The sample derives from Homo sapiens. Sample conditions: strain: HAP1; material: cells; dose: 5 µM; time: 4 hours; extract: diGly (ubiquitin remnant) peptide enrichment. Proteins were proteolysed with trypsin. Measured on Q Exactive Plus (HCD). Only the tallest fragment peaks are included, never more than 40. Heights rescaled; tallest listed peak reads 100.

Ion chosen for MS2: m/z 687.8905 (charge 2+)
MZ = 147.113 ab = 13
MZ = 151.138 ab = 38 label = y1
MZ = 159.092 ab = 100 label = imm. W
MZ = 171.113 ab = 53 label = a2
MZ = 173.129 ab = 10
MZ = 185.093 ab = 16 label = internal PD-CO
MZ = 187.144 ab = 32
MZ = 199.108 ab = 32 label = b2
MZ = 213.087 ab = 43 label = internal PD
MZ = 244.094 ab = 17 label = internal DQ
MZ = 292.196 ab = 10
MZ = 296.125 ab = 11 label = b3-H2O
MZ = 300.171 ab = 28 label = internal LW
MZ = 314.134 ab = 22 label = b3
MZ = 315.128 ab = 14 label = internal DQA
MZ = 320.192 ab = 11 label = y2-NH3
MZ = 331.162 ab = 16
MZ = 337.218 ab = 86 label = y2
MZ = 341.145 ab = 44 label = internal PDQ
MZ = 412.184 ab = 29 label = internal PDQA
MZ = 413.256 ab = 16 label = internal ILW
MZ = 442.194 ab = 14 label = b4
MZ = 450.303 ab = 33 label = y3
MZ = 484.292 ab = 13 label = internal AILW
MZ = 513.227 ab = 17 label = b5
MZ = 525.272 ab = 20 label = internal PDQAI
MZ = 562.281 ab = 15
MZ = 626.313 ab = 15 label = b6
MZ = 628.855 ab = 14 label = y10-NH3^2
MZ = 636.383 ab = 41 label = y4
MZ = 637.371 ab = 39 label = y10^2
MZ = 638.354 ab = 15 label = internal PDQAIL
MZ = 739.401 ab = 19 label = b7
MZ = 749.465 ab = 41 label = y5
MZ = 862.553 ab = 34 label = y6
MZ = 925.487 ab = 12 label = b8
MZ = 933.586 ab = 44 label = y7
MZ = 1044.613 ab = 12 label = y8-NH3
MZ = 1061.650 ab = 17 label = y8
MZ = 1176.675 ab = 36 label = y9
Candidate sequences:
* TPDQAILWLWK(+4) (prob. 99%)
Elemental formula: C67H95[2H]4N15O16; Matched intensity: 91%; Protein match: Sulfhydryl oxidase 2 (QSOX2, Q6ZRP7); Taxon: Homo sapiens; Observed mass: 1373.766 Da; Order not shown by the fragments: none